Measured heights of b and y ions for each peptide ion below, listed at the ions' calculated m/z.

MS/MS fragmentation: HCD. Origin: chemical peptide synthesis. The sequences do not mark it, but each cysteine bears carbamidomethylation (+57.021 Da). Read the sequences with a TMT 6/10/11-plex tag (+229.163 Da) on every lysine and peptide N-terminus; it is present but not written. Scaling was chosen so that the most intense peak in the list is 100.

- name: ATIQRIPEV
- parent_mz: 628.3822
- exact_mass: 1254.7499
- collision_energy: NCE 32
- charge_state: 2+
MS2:
  (247.129;3) y2
  (301.207;31) b1
  (344.182;72) y3
  (400.253;100) b5++
  (402.255;17) b2
  (456.795;48) b6++
  (505.321;6) b7++
  (515.339;26) b3
  (569.843;77) b8++
  (613.367;8) y5
  (643.398;14) b4
  (741.425;8) y6
  (799.499;6) b5
  (854.509;7) y7
  (912.583;6) b6
  (955.557;23) y8

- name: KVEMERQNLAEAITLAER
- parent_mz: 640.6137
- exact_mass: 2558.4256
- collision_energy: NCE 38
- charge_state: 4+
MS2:
  (175.119;100) y1
  (294.218;18) b1++
  (304.162;6) y2
  (343.752;6) b2++
  (375.199;18) y3
  (408.273;12) b3++
  (411.246;6) b6+++
  (473.793;6) b4++
  (488.283;21) y4
  (491.946;9) b8+++
  (529.641;9) b9+++
  (538.315;12) b5++
  (553.320;15) b10+++
  (587.428;6) b1
  (589.330;44) y5
  (596.334;59) b11+++
  (616.365;9) b6++
  (620.013;47) b12+++
  (657.708;12) b13+++
  (691.391;9) b14+++
  (702.414;18) y6
  (737.416;6) b8++
  (742.913;3) y13++
  (773.452;24) y7
  (793.958;3) b9++
  (795.779;6) b17+++
  (829.477;9) b10++
  (872.954;3) y15++
  (893.998;15) b11++
  (902.494;15) y8
  (929.516;21) b12++
  (973.531;12) y9
  (986.059;6) b13++
  (1036.582;3) b14++

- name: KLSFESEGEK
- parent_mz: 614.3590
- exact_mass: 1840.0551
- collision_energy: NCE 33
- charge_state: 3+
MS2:
  (294.218;22) b1++
  (350.760;22) b2++
  (376.276;37) y1
  (389.711;1) y5++
  (394.276;46) b3++
  (467.810;29) b4++
  (505.318;12) y2
  (532.331;100) b5++
  (562.340;68) y3
  (575.847;38) b6++
  (587.428;7) b1
  (640.369;70) b7++
  (668.879;16) b8++
  (691.382;21) y4
  (700.512;4) b2
  (733.401;26) b9++
  (778.414;41) y5
  (787.544;3) b3
  (907.457;14) y6
  (934.613;2) b4
  (1054.525;6) y7
  (1063.655;4) b5
  (1254.641;3) y9
  (1279.730;2) b7

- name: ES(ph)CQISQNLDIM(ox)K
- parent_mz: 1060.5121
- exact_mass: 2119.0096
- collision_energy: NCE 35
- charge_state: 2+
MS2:
  (359.213;52) b1
  (376.276;100) y1
  (523.311;16) y2
  (526.211;8) b2
  (636.395;22) y3
  (751.422;10) y4
  (814.300;20) b4
  (927.384;19) b5
  (978.549;11) y6
  (1193.640;11) y8
  (1256.518;5) b8
  (1484.629;6) b10

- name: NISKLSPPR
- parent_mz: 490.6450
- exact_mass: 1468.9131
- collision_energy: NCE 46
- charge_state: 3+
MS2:
  (175.119;70) y1
  (272.172;12) y2
  (344.213;68) b1
  (369.224;40) y3
  (451.297;100) b4++
  (456.257;25) y4
  (457.297;31) b2
  (463.803;3) y6++
  (507.319;10) y7++
  (507.839;38) b5++
  (544.329;23) b3
  (551.355;24) b6++
  (563.861;5) y8++
  (569.341;14) y5
  (901.587;3) b4
  (1013.630;3) y7

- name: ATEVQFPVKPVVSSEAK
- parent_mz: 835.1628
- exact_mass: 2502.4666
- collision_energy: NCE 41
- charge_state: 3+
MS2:
  (301.207;34) b1
  (376.276;36) y1
  (402.255;23) b2
  (447.313;32) y2
  (531.298;100) b3
  (576.355;9) y3
  (630.366;58) b4
  (663.387;18) y4
  (701.937;8) y9++
  (729.940;23) b9++
  (750.419;30) y5
  (758.425;89) b5
  (799.998;8) y11++
  (828.000;4) b11++
  (849.488;19) y6
  (873.532;2) y12++
  (905.493;46) b6
  (948.556;6) y7
  (1002.546;6) b7
  (1029.088;2) b15++
  (1045.609;51) y8
  (1101.614;9) b8
  (1402.867;3) y9
  (1598.988;3) y11

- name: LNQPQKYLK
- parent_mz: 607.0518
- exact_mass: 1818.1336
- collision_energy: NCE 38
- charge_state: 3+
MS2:
  (343.254;41) b1
  (376.276;58) y1
  (457.297;37) b2
  (489.360;31) y2
  (505.344;12) y4++
  (569.373;4) y5++
  (584.366;32) b6++
  (585.356;60) b3
  (617.900;100) y6++
  (652.423;34) y3
  (665.898;23) b7++
  (681.929;12) y7++
  (682.409;8) b4
  (722.440;16) b8++
  (738.951;37) y8++
  (810.467;9) b5
  (1009.681;6) y4
  (1137.740;3) y5
  (1234.792;10) y6